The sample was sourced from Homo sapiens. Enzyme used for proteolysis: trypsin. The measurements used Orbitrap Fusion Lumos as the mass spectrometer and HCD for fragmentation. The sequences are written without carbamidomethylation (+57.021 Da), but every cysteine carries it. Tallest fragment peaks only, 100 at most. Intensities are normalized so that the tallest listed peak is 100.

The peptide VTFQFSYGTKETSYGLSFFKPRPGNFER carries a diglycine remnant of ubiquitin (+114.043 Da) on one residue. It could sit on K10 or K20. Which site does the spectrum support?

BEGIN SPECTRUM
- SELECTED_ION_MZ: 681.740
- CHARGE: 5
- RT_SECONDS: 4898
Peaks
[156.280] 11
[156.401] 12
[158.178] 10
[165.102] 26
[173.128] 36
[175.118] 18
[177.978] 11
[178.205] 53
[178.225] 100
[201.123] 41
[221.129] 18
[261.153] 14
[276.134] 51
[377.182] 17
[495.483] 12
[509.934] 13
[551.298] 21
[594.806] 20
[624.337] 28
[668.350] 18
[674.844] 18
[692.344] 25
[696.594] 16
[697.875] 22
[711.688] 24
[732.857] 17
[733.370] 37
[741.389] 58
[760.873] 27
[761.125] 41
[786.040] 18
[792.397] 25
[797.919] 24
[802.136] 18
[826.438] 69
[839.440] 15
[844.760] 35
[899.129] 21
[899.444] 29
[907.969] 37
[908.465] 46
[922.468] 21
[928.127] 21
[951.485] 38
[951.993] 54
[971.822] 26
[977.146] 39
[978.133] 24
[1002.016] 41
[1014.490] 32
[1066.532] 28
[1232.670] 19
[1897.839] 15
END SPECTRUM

Localization to K10 is in line with y12²⁺ at 741.389, y14²⁺ at 826.438 and y17²⁺ at 1002.016; localization to K20 is not. The site of modification is K10; the peptide is VTFQFSYGTK(gg)ETSYGLSFFKPRPGNFER.

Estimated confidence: 99%
Assignments:
* 175.12 = y1
* 624.34 = y10²⁺
* 697.88 = y11²⁺
* 741.39 = y12²⁺
* 797.92 = y13²⁺
* 826.44 = y14²⁺
* 551.30 = y14³⁺
* 907.97 = y15²⁺
* 951.49 = y16²⁺
* 1002.02 = y17²⁺
* 668.35 = y17³⁺
* 1066.53 = y18²⁺
* 844.76 = y21³⁺
* 899.13 = y22³⁺
* 928.13 = y23³⁺
* 977.15 = y24³⁺
* 201.12 = b2
* 899.44 = y15-NH3²⁺
* 692.34 = b6-H2O
* 173.13 = a2
* 276.13 = int. FQ
* 377.18 = int. TFQ
* 908.47 = y15²⁺ isotope
* 951.99 = y16²⁺ isotope